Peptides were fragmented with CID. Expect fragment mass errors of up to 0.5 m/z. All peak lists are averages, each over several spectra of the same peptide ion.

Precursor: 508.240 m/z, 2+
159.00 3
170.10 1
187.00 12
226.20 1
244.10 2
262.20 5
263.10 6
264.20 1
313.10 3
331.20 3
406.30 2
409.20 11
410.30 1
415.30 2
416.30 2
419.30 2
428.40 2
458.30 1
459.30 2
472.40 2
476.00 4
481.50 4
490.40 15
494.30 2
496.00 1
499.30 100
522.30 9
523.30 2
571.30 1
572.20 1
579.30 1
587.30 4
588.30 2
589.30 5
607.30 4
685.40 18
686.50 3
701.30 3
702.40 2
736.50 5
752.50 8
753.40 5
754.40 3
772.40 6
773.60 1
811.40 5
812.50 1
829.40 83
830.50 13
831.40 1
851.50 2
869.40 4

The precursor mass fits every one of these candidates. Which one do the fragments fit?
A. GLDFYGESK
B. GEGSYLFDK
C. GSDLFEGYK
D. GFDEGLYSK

Choose B, GEGSYLFDK.

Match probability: 0.99
What each peak is:
159.00 a2
187.00 b2
262.20 y2
313.10 b4-H2O
331.20 b4
409.20 y3
410.30 y3 iso1
415.30 y7 2+
499.30 prec-H2O 2+
522.30 y4
523.30 y4 iso1
589.30 b6-H2O
607.30 b6
685.40 y5
686.50 y5 iso1
772.40 y6
773.60 y6 iso1
811.40 y7-H2O
829.40 y7
830.50 y7 iso1
869.40 b8